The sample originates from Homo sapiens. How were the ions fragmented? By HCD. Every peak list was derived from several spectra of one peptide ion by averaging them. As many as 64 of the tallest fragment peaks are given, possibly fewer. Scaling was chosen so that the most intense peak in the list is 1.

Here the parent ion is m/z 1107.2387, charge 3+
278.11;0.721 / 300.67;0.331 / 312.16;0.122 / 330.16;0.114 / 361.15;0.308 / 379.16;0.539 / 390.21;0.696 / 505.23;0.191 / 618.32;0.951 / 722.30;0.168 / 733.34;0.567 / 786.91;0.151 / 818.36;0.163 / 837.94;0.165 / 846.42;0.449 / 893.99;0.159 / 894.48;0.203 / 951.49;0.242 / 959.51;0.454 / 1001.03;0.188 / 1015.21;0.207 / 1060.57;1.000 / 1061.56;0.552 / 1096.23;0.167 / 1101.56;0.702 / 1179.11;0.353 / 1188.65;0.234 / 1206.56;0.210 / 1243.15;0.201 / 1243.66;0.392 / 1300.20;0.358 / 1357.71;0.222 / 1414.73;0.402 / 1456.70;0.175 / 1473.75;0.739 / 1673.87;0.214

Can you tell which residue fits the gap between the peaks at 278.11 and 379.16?
With a residue mass of 101.05, threonine (T) matches the gap of 101.05.

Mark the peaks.
390.21 -> y3 +NTR; 505.23 -> y4 +D; 618.32 -> y5 +I; 733.34 -> y6 +D; 846.42 -> y7 +L; 959.51 -> y8 +L; 1060.57 -> y9 +T; 1188.65 -> y10 +K; 1473.75 -> y13 +GNN; 786.91 -> y14(2+) +V; 1673.87 -> y15 +T; 893.99 -> y16(2+) +L; 951.49 -> y17(2+) +D; 1001.03 -> y18(2+) +V; 1179.11 -> y21(2+) +DQI; 1243.15 -> y22(2+) +K; 1414.73 -> y25(2+) +DDL; 278.11 -> b2 +YN; 379.16 -> b3 +T; 722.30 -> b6 +IDD; 1206.56 -> b10; 1456.70 -> y13-17; 361.15 -> b3-18; 818.36 -> b7-17; 1101.56 -> p-17(3+); 312.16 -> internal-TID-18; 330.16 -> internal-TID; 894.48 -> y16(2+) isotope; 1061.56 -> y9 isotope; 1243.66 -> y22(2+) isotope

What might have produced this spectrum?
YNTIDDLKDQIVDLTVGNNKTLLDIDNTR (firm)

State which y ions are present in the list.
y3, y4, y5, y6, y7, y8, y9, y10, y13, y14, y15, y16, y17, y18, y21, y22 and y25.

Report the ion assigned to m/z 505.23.
Ion y4 is the peak at m/z 505.23: the last 4 residues (DNTR), charge 1+.

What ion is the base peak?
m/z 1060.57 corresponds to y9, i.e. the last 9 residues (TLLDIDNTR), charge 1+.

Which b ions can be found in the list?
b2, b3, b6 and b10.